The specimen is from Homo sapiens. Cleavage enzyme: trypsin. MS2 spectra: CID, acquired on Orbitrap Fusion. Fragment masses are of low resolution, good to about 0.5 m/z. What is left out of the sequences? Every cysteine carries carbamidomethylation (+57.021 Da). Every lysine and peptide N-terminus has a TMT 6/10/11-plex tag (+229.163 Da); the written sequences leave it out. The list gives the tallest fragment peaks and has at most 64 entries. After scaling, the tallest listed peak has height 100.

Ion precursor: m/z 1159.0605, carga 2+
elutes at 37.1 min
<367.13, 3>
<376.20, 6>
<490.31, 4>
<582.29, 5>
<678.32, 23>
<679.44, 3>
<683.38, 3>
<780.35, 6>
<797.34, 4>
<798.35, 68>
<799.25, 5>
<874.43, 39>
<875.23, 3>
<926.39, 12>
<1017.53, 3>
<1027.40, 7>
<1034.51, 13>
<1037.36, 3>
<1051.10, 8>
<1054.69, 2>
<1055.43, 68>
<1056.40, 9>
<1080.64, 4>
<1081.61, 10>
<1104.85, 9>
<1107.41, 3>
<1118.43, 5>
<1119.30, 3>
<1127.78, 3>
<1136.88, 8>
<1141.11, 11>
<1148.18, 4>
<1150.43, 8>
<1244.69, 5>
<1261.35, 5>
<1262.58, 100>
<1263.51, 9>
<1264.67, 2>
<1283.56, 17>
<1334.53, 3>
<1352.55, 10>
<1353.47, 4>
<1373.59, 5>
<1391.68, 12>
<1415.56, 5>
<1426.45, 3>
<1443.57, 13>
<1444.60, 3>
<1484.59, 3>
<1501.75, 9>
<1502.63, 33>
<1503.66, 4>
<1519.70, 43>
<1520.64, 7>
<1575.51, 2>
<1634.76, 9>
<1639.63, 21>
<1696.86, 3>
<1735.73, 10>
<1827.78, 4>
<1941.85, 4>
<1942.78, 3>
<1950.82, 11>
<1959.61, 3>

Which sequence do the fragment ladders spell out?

The precursor ion (m/z 1159.0605, charge 2+) has a neutral mass of 2316.106 Da.

Beginning at water plus a proton (19.018), read the y ions from the C-terminus:
y1 376.20: +357.18 = K(+229.16)
y2 490.31: +114.11 = N
y4 678.32: +188.01 = a gap that could be G + M, or S + T
y6 874.43: +196.11 = a gap that could be P + V
y7 1034.51: +160.08 = C(+57.02)
y9 1262.58: +228.07 = a gap that could be D + L/I, or E + V, or M + P, or N + N
y10 1391.68: +129.10 = E
y11 1519.70: +128.02 = Q
y12 1634.76: +115.06 = D
y13 1735.73: +100.97 = T
y15 1950.82: +215.09 = a gap that could be N + T, or Q + S
MH+ exceeds the last y ion by 366.29, corresponding to H with the terminal +229.16

Reading the b ions from the N-terminus, with a proton (1.007) as the start:
b1 367.13: +366.12 = H with the terminal +229.16
b3 582.29: +215.16 = a gap that could be N + T, or Q + S
b4 683.38: +101.09 = T
b5 798.35: +114.97 = D
b6 926.39: +128.04 = Q
b7 1055.43: +129.04 = E
b9 1283.56: +228.13 = a gap that could be D + L/I, or E + V, or M + P, or N + N
b10 1443.57: +160.01 = C(+57.02)
b12 1639.63: +196.06 = a gap that could be P + V
b13 1696.86: +57.23 = G
b14 1827.78: +130.92 = M
b15 1941.85: +114.07 = N
End of the b ladder to MH+ - H2O: 357.25 = K(+229.16)

Partial sequence: H[gap 215.16]TDQE[gap 228.13]C[gap 196.06]GMNK.

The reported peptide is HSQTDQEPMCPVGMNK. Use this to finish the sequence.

The gap of 215.16 is SQ, calculated 215.091.
The gap of 228.13 is PM, calculated 228.093.
The gap of 196.06 is PV, calculated 196.121.
The peptide's calculated mass is 2316.107 Da.

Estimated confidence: secure
Interpreted peaks: 367.13 (b1), 376.20 (y1), 490.31 (y2), 582.29 (b3), 678.32 (y4), 679.44 (y4+i), 683.38 (b4), 780.35 (b5-H2O), 798.35 (b5), 799.25 (b5+i), 874.43 (y6), 875.23 (y6+i), 926.39 (b6), 1017.53 (y7-NH3), 1027.40 (a7), 1034.51 (y7), 1037.36 (b7-H2O), 1055.43 (b7), 1056.40 (b7+i), 1262.58 (y9), 1263.51 (y9+i), 1283.56 (b9), 1373.59 (y10-H2O), 1391.68 (y10), 1415.56 (a10), 1426.45 (b10-NH3), 1443.57 (b10), 1444.60 (b10+i), 1501.75 (y11-H2O), 1502.63 (y11-NH3), 1503.66 (y11-NH3+i), 1519.70 (y11), 1520.64 (y11+i), 1634.76 (y12), 1639.63 (b12), 1696.86 (b13), 1735.73 (y13), 1827.78 (b14), 1941.85 (b15), 1942.78 (b15+i), 1950.82 (y15)